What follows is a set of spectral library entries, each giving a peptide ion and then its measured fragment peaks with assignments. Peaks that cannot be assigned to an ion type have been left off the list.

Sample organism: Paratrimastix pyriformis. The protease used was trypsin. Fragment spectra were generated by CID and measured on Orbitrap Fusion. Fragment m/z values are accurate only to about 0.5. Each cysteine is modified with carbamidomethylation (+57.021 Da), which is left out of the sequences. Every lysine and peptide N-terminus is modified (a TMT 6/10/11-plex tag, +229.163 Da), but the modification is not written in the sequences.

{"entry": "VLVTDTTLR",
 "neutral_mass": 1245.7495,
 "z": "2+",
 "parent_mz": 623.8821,
 "mz": [271.21, 301.29, 329.25, 442.33, 490.19, 491.08, 541.31, 588.31, 614.80, 642.33, 706.34, 739.44, 757.40, 758.54, 805.45, 840.47, 858.58, 918.58, 941.56, 959.61, 1054.62, 1072.62],
 "intensity": [30, 109, 163, 150, 969, 82, 158, 21, 188, 49, 100, 29, 999, 54, 148, 21, 54, 392, 68, 108, 54, 49],
 "annotation": ["y2-NH3", "a1", "b1", "b2", "y4", "y4 isotope", "b3", "y5-NH3", "prec-H2O++", "b4", "y6", "b5-H2O", "b5", "b5 isotope", "y7", "b6-H2O", "b6", "y8", "b7-H2O", "b7", "b8-H2O", "b8"]}
ID confidence: firm